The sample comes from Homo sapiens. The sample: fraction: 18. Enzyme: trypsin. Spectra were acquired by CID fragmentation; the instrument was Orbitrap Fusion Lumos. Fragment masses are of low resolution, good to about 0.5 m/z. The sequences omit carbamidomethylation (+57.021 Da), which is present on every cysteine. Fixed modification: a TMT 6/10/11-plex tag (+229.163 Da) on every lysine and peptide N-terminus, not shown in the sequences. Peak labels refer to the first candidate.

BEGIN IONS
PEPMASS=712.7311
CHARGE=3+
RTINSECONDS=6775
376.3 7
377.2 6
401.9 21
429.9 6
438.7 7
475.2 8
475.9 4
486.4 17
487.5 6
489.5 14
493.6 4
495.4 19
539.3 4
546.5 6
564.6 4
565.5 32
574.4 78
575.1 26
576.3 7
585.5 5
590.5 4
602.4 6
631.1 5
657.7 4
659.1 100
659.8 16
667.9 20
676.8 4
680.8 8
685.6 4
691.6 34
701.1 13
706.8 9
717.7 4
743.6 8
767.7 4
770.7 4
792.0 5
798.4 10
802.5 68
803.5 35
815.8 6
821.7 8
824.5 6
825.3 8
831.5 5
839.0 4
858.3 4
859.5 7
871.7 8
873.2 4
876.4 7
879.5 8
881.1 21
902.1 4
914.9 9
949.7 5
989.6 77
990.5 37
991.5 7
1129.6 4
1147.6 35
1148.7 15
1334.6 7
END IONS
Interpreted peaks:
376.3,y1 +K
489.5,y2 +I
802.5,y5 +PTD
401.9,y5++
949.7,y6 +F
1147.6,y8 +PT
574.4,y8++
631.1,y9++ +L
876.4,b6
989.6,b7 +L
495.4,b7++
1334.6,b10 +PTF
667.9,b10++
824.5,b13++ +PTD
565.5,y8-H2O++
859.5,b6-NH3
486.4,b7-H2O++
659.1,b10-H2O++
881.1,b14++ or y14-H2O++
706.8,precursor-H2O+++
803.5,y5 isotope
990.5,b7 isotope
1148.7,y8 isotope
Sequence: QSMVNSLPTFPTDIK (0.99)
PTMs: only the fixed ones; Precursor error: +0.6 ppm; Intensity explained: 68%; Cleavages seen: 6 of 14; Residues the ladder does not order: Q1-S6, P8-T9, P11-D13